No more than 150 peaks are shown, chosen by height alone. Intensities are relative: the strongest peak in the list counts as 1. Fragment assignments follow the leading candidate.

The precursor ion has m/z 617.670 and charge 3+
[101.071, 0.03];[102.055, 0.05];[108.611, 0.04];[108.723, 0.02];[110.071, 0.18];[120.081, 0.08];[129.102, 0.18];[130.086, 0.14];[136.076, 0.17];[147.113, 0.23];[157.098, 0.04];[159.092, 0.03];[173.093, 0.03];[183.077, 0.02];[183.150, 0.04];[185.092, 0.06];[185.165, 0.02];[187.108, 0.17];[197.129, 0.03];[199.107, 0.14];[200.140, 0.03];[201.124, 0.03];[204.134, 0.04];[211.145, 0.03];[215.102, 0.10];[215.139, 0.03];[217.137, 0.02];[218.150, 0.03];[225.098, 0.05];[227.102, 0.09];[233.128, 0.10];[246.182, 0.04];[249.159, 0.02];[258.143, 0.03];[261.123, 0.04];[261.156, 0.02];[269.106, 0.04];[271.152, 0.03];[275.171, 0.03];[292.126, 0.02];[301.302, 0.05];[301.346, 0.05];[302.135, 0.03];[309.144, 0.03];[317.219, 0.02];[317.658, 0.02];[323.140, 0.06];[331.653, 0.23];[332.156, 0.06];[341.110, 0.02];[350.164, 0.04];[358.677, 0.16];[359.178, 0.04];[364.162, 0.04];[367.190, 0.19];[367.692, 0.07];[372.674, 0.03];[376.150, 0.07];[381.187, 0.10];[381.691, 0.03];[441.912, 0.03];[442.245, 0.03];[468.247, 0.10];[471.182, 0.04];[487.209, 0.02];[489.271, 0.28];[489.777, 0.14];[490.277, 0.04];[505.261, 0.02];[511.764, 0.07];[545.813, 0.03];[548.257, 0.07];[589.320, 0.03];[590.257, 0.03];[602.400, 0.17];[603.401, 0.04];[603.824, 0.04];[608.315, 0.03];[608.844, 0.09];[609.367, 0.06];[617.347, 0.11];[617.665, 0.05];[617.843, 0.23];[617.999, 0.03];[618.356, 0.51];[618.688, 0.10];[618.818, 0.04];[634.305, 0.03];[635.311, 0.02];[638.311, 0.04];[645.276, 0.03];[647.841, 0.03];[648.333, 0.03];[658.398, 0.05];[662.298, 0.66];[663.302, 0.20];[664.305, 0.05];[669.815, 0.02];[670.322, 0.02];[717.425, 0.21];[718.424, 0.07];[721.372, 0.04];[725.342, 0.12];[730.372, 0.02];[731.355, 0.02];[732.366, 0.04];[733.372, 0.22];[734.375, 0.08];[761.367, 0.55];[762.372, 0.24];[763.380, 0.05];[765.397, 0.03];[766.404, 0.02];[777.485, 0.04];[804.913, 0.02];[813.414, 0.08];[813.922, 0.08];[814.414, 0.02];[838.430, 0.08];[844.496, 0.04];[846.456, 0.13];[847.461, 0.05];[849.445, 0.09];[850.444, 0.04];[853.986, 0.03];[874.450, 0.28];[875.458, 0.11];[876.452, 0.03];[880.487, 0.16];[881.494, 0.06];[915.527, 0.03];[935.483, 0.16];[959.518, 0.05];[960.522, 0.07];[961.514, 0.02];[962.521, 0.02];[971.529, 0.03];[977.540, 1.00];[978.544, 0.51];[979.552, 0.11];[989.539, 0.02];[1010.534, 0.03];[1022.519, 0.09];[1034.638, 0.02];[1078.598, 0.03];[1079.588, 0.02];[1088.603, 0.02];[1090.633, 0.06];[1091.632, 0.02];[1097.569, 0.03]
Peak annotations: y(1) +K (147.113); y(2) +V (246.182); y(5) +ISR (602.400); y(6) +D (717.425); y(7) +Y (880.487); y(8) +P (977.540); y(8) 2+ (489.271); y(9) +L (1090.633); y(9) 2+ (545.813); b(2) +NR (271.152); b(4) +YN (548.257); b(5) +N (662.298); b(5) 2+ (331.653); b(6) +V (761.367); b(6) 2+ (381.187); b(7) +L (874.450); y(1)-H2O (129.102); y(1)-NH3 (130.086); y(8)-H2O (959.518); y(8)-NH3 (960.522); b(5)-NH3 (645.276); b(5)-NH3 2+ (323.140); b(6)-NH3 2+ (372.674); a(5) (634.305); a(6) (733.372); a(7) (846.456); precursor 3+ (617.665); int. LP-CO (183.150); int. IS (201.124); int. LP (211.145); int. PY-CO (233.128); int. PY (261.123); int. PYD (376.150); int. PYDISR (732.366); imm Y (136.076); b(5) 2+ isotope (332.156); b(6) 2+ isotope (381.691); y(8) 2+ isotope (489.777); y(8) 2+ 2nd isotope (490.277); y(5) isotope (603.401); precursor 3+ isotope (617.999); a(5) isotope (635.311); b(5) isotope (663.302); b(5) 2nd isotope (664.305); y(6) isotope (718.424); a(6) isotope (734.375); b(6) isotope (762.372); b(6) 2nd isotope (763.380); a(7) isotope (847.461); b(7) isotope (875.458); y(7) isotope (881.494); y(8) isotope (978.544); y(8) 2nd isotope (979.552); y(9) isotope (1091.632)
Putative peptide: NRYNNVLPYDISRVK
Assignment confidence: 99%
Matched intensity: 58% | Backbone bonds with an ion: 10 of 14 | Source protein: Receptor-type tyrosine-protein phosphatase eta (Ptprj, Q64455) | Protein positions: 970-984 | Species: Mus musculus

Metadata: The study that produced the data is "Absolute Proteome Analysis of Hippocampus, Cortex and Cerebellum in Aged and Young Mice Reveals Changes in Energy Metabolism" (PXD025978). Material from Mus musculus was analysed. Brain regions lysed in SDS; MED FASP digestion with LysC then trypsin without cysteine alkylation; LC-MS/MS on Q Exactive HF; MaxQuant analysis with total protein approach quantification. Recorded for this sample: strain: C57BL/10J; extract: SDS lysate, MED FASP LysC and trypsin digest. Protease used: trypsin. Peptides were fragmented with HCD and the spectra were recorded on Q Exactive HF.